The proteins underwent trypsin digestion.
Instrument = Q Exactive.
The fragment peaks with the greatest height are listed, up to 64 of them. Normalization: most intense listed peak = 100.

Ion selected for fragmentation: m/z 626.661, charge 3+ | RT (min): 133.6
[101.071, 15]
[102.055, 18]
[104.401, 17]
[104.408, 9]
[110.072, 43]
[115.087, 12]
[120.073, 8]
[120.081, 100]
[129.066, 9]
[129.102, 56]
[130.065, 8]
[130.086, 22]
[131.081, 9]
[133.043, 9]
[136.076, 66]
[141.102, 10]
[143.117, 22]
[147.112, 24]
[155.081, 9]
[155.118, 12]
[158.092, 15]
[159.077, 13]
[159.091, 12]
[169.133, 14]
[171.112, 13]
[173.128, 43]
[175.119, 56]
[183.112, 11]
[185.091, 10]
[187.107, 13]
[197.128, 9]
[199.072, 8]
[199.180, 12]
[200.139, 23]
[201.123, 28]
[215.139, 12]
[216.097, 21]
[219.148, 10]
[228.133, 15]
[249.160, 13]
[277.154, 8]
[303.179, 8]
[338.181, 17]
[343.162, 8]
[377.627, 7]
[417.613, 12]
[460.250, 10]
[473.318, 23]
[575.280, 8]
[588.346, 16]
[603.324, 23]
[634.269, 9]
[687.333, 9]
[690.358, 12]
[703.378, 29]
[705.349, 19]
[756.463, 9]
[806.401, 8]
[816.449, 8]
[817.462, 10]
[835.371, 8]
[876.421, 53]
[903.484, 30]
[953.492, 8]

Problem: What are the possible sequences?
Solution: RELGFSADVSIDDGLRK (confidence 99%)

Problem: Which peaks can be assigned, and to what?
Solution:
y1	147.112
y4	473.318
y5	588.346
y6	703.378
y7	816.449
y8	903.484
b5	603.324
b6	690.358
b8	876.421
y1-H2O	129.102
y1-NH3	130.086
y3-NH3++	200.139
immonium E	102.055
immonium F	120.081